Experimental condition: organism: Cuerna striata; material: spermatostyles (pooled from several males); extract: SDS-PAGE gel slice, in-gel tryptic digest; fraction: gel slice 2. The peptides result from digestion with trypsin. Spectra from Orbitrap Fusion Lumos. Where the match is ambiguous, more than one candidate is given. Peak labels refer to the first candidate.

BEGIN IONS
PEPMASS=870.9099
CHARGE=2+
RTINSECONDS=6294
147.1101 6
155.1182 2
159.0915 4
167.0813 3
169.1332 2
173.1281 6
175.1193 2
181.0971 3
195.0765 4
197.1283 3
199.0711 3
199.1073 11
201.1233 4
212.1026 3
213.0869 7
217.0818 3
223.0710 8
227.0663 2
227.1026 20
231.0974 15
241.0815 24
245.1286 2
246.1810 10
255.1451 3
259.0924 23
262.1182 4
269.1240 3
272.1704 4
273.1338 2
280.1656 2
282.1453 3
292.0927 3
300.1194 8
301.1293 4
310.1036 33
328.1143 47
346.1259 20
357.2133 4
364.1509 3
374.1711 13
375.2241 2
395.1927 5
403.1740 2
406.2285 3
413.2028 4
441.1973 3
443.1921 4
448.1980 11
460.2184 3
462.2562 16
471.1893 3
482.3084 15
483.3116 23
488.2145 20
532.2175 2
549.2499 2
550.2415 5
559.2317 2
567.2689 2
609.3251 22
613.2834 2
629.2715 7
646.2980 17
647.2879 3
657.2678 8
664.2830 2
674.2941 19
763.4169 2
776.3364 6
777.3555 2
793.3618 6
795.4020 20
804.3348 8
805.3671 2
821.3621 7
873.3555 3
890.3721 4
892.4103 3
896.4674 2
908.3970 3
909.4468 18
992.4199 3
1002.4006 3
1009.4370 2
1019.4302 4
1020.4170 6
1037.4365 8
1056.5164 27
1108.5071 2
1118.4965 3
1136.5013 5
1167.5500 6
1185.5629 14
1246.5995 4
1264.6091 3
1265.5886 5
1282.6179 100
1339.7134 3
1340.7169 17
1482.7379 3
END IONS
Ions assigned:
ion	m/z
y1 +K	147.1101
y2 +V	246.1810
y3 +E	375.2241
y4 +S	462.2562
y5 +F	609.3251
y6 +W	795.4020
y7 +N	909.4468
y8 +F	1056.5164
y9 +E	1185.5629
y10 +P	1282.6179
y12 +SL	1482.7379
b2 +EE	259.0924
b3 +S	346.1259
y3-H2O	357.2133
y7-NH3	892.4103
y9-H2O	1167.5500
y10-H2O	1264.6091
y10-NH3	1265.5886
b2-H2O	241.0815
b3-H2O	328.1143
b4-H2O	441.1973
a2	231.0974
internal SL-CO	173.1281
internal ES-H2O	199.0711
internal PE-CO	199.1073
internal SL	201.1233
internal ES	217.0818
internal PE	227.1026
internal FN	262.1182
internal NW-CO	273.1338
internal NW	301.1293
internal FSE	364.1509
internal PEF	374.1711
internal FNW	448.1980
internal PEFN	488.2145
internal PEFNW	674.2941
internal PEFNWF	821.3621
Imm-W	159.0915
Ranking:
1. EESLPEFNWFSEVK	0.99
Molecular formula: C81H113N17O26
Calculated monoisotopic mass: 1739.8043 Da
Share of listed intensity explained: 62%
Bonds covered: 12 of 13
Residues whose order the peaks leave open: none